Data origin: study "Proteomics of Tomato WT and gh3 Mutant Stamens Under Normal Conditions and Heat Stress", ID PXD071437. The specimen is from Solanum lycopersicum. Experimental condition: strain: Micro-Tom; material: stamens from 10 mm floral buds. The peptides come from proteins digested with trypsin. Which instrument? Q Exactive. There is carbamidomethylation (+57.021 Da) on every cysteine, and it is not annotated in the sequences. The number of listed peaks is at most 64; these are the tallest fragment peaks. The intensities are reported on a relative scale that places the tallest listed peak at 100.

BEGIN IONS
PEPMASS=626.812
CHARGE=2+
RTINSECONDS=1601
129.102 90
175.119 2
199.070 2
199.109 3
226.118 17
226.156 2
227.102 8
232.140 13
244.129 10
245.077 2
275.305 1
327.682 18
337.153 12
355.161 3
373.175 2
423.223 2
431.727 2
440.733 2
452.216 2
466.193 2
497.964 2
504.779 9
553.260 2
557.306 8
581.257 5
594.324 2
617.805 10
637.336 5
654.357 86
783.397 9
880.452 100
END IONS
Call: EDKPEPPVEGR (very high)
Modifications: none | Molecular formula: C53H85N15O20 | Theoretical neutral mass: 1251.6095 Da | Explained intensity: 70% | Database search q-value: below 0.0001 | Observed mass: 1251.609 Da
Fragment annotation:
175.119 y1
199.109 int. PE-28
226.156 int. KP
227.102 int. PE
232.140 y2
244.129 int. DK
245.077 b2
327.682 y6^2+
355.161 b3-18
373.175 b3
423.223 int. EPPV
431.727 y8-18^2+
440.733 y8^2+
452.216 b4-18
504.779 y9^2+
557.306 y5
581.257 b5-18
617.805 precursor-18^2+
637.336 y6-17
654.357 y6
783.397 y7
880.452 y8